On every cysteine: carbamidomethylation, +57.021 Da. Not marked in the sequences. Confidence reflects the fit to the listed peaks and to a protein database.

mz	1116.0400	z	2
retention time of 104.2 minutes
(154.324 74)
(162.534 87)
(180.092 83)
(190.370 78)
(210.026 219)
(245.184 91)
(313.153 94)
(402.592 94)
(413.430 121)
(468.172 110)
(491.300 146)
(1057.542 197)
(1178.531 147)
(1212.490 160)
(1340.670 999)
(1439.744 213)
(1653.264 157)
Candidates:
1) DTFGELEVPADKYYGAQTAR	low, 60%
Peak assignments: y9+ (1057.542), y12+ (1340.670), y13+ (1439.744)

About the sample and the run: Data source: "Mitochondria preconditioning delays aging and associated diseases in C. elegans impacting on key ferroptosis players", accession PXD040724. Sample species: Caenorhabditis elegans. Recorded for this sample: material: whole worms; extract: tryptic digest of worm lysate. Protease for the digest: trypsin. Tandem mass spectra were obtained on Q Exactive.